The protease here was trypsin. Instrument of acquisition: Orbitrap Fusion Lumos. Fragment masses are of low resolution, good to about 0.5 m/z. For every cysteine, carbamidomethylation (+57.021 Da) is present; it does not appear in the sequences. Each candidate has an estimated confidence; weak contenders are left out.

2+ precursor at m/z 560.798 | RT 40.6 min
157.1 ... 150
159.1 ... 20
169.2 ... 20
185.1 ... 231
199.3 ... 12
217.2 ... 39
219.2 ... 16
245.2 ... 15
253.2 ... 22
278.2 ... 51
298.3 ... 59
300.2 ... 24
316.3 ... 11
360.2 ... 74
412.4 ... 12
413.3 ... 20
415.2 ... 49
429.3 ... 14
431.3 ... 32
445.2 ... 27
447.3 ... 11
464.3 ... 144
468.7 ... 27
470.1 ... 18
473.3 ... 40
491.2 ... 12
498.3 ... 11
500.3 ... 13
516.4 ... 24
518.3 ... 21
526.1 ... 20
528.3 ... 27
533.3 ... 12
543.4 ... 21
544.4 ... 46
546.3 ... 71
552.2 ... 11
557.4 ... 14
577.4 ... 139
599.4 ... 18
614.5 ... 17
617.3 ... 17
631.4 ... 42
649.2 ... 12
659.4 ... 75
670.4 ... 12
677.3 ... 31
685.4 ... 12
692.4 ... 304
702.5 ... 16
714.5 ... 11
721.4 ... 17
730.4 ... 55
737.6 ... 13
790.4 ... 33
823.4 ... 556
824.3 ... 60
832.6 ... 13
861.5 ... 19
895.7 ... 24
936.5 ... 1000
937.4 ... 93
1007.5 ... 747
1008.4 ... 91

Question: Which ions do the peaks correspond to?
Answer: 278.2 [y2 +MK]; 464.3 [y3 +W]; 577.4 [y4 +L]; 692.4 [y5 +D]; 823.4 [y6 +M]; 936.5 [y7 +L]; 1007.5 [y8 +A]; 185.1 [b2 +IA]; 298.3 [b3 +L]; 544.4 [b5 +MD]; 157.1 [a2]; 516.4 [a5]; 824.3 [y6 iso1]; 937.4 [y7 iso1]; 1008.4 [y8 iso1]

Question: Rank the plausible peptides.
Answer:
1. IALMDLWMK (99%)

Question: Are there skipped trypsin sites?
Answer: Count: 0.

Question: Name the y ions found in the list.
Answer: y2, y3, y4, y5, y6, y7 and y8.

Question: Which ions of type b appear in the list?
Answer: b2, b3 and b5.

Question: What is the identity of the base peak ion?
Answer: Ion y7 is the peak at m/z 936.5: the last 7 residues (LMDLWMK), charge 1+.